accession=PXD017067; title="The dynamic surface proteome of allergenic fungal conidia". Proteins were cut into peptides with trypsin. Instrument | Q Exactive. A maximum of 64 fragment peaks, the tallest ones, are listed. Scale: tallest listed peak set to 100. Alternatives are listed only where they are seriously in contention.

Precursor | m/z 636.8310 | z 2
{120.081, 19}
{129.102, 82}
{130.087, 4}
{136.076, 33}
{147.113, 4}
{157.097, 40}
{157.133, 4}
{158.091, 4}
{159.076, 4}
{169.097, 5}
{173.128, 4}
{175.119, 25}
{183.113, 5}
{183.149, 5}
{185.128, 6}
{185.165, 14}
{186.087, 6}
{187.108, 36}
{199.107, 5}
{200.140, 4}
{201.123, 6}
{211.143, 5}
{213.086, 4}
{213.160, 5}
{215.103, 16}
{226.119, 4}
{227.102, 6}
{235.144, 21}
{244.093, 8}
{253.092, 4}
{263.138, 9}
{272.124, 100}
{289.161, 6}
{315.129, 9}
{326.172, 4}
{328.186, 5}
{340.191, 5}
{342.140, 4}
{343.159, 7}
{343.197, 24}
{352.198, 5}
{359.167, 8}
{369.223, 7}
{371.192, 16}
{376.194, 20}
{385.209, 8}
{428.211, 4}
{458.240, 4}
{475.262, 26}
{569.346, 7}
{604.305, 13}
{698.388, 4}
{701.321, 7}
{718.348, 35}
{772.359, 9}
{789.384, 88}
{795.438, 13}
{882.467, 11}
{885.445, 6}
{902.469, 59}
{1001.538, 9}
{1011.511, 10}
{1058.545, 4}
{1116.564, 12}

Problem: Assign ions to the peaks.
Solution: 175.119 = y1 +R, 289.161 = y2 +N, 376.194 = y3 +S, 475.262 = y4 +V, 604.305 = y5 +E, 718.348 = y6 +N, 789.384 = y7 +A, 902.469 = y8 +I, 1001.538 = y9 +V, 1116.564 = y10 +D, 157.097 = b2 +GV, 272.124 = b3 +D, 371.192 = b4 +V, 158.091 = y1-NH3, 359.167 = y3-NH3, 458.240 = y4-NH3, 701.321 = y6-NH3, 772.359 = y7-NH3, 885.445 = y8-NH3, 129.102 = a2, 343.197 = a4, 157.133 = int. IA-CO, 169.097 = int. VS-H2O, 185.128 = int. IA, 185.165 = int. VI-CO, 186.087 = int. AN, 187.108 = int. VS, 213.160 = int. VI, 215.103 = int. VD, 244.093 = int. NE, 315.129 = int. ANE, 328.186 = int. DVI, 343.159 = int. NEV, 428.211 = int. IANE

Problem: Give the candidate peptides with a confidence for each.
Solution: GVDVIANEVSNR, 99%

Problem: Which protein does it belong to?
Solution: Heat shock protein 70 (CC77DRAFT_1041439, A0A177DHZ7, Alternaria alternata), residues 22 to 33; the same sequence is also encoded elsewhere (other genes: 1).

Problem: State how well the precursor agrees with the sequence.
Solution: Against the calculated m/z of 636.8308, the error is +0.4 ppm.

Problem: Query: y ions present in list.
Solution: y1, y2, y3, y4, y5, y6, y7, y8, y9 and y10.